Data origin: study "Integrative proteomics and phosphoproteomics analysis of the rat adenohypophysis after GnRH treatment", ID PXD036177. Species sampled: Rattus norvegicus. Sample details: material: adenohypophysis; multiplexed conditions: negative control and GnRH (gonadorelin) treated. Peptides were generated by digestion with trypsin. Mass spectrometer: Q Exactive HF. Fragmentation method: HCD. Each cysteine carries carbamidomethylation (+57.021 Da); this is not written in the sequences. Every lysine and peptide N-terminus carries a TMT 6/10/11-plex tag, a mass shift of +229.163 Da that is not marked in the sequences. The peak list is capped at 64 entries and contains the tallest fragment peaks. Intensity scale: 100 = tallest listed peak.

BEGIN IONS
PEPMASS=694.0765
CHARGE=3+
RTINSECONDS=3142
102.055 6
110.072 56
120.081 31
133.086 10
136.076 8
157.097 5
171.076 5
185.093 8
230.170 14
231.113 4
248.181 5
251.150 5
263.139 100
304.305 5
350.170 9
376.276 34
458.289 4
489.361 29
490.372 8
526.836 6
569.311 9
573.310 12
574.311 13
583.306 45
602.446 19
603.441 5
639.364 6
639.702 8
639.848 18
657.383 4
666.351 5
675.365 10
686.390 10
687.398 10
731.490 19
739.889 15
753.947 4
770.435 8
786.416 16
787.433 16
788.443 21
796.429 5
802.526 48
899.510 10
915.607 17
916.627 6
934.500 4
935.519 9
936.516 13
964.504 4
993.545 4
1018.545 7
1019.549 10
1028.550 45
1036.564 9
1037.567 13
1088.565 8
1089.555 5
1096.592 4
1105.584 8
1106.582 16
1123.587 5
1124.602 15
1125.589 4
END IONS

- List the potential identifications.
  * GQIEELEHLAEILK 99%

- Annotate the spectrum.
  102.055  imm(E)
110.072  imm(H)
230.170  whole tag
251.150  int. HL
376.276  y1+
489.361  y2+
526.836  y7++
583.306  b8++
602.446  y3+
639.364  b4-H2O+
639.848  b9++
657.383  b4+
675.365  b10++
731.490  y4+
739.889  b11++
786.416  b5+
787.433  b12-H2O++
796.429  b12++
802.526  y5+
899.510  b6+
915.607  y6+
1028.550  b7+